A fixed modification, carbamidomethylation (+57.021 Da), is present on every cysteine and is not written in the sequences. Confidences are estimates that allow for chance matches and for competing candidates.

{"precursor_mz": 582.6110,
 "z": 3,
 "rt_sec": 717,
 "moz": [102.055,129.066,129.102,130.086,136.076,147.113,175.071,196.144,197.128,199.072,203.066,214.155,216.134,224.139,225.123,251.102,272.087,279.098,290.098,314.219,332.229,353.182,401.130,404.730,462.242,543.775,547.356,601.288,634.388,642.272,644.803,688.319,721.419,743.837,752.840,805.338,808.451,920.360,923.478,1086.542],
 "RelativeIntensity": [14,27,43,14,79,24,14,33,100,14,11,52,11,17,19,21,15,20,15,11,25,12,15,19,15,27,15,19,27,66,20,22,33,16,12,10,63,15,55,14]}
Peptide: QIESSDYDSSSSKGKK, firm
Modified residues: none
Elemental formula: C71H116N20O31
Calculated monoisotopic mass: 1744.8115 Da
Precursor error: -0.2 ppm
What each peak is:
* 147.113 = y1+
* 332.229 = y3+
* 547.356 = y5+
* 634.388 = y6+
* 721.419 = y7+
* 808.451 = y8+
* 404.730 = y8++
* 923.478 = y9+
* 462.242 = y9++
* 1086.542 = y10+
* 543.775 = y10++
* 601.288 = y11++
* 644.803 = y12++
* 688.319 = y13++
* 752.840 = y14++
* 129.102 = y1-H2O+
* 130.086 = y1-NH3+
* 314.219 = y3-H2O+
* 743.837 = y14-H2O++
* 224.139 = b2-H2O+
* 225.123 = b2-NH3+
* 353.182 = b3-H2O+
* 642.272 = b6-H2O+
* 805.338 = b7-H2O+
* 920.360 = b8-H2O+
* 214.155 = a2+
* 175.071 = int SS
* 203.066 = int SD
* 216.134 = int SK
* 251.102 = int DY-CO
* 272.087 = int SSD-H2O
* 279.098 = int DY
* 290.098 = int SSD
* 102.055 = imm. E
* 136.076 = imm. Y

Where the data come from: Recorded for this sample: run type: standard. How were the ions fragmented? By HCD. The sample consists of synthetic peptides.